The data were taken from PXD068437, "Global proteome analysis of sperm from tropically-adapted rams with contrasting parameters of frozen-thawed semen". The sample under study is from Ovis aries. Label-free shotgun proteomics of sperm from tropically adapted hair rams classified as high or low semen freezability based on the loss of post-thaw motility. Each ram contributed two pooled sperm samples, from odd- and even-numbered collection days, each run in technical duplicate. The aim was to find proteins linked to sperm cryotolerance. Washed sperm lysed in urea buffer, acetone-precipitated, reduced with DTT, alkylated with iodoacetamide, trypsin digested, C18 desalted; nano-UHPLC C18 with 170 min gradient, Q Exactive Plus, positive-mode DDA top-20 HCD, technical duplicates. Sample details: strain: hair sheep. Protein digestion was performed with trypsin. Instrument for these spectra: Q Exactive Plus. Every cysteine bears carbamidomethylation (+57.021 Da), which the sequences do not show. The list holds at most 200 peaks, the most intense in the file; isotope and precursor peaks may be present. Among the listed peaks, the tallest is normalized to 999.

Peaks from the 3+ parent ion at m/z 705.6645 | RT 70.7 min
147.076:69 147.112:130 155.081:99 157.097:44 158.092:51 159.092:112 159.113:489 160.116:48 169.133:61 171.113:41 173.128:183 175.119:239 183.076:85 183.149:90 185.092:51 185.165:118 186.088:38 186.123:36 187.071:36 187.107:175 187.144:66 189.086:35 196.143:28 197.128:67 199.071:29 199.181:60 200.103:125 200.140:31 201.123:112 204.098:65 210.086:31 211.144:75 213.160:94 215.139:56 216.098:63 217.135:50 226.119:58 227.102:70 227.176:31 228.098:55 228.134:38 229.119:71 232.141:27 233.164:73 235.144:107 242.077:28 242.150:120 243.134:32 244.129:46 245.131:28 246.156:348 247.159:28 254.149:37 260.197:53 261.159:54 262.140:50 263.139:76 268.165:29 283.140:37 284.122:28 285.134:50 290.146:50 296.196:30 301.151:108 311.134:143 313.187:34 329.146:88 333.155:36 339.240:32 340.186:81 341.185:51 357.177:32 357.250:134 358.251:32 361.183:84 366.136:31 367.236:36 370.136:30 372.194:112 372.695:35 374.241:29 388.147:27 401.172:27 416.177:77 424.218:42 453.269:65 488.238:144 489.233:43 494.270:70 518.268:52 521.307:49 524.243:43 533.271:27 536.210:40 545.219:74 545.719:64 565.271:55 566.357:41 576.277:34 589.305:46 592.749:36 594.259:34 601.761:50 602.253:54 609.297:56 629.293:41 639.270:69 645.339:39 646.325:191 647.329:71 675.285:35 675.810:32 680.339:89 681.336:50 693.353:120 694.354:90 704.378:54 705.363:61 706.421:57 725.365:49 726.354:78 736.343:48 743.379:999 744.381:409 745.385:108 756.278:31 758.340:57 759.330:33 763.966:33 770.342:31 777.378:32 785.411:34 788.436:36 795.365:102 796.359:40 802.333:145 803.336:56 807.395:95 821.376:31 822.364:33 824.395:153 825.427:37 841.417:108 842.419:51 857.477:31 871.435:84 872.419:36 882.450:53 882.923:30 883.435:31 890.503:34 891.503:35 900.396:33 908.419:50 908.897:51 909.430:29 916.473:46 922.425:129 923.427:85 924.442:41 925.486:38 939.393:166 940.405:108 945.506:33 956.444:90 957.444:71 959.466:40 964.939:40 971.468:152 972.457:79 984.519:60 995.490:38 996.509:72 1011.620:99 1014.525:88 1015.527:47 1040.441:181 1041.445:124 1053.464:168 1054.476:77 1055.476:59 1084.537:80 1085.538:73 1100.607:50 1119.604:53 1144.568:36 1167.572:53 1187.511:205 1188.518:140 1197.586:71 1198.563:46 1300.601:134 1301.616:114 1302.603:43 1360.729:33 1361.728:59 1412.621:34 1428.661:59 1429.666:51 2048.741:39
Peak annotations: y(1) +R 175.119, y(2) +A 246.156, y(3) +D 361.183, y(5) +YD 639.270, y(6) +Y 802.333, y(7) +H 939.393, y(8) +T 1040.441, y(9) +F 1187.511, y(9)^2 594.259, y(10) +L 1300.601, y(11) +Q 1428.661, y(16)^2 964.939, b(2) +SV 187.107, y(1)-NH3 158.092, y(5)-H2O^2 311.134, y(12)-NH3^2 770.342, a(2) 159.113, int GDSQ 388.147, a(2)+i 160.116, y(2)+i 247.159, y(6)+i 803.336, y(8)+i 1041.445, y(9)+i 1188.518, y(11)+i 1429.666
ID: SVIGDSQQLFTHYYDDAR, probability 0.98
Chemical formula: C93H135N25O32 | Calculated mass: 2113.9705 Da | Error: +0.6 ppm | Matched intensity: 20% | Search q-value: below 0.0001 | Measured neutral mass: 2113.972 Da | Residues whose order the peaks leave open: S1-V2, I3-Q7, Y14-D15
Apparently also in the isolation window: ASSIMDELFQDR, charge 2, m/z 706.33; its peaks: y(2) 290.146, y(4) 565.271, y(6) 807.395, y(7) 922.425, y(8) 1053.464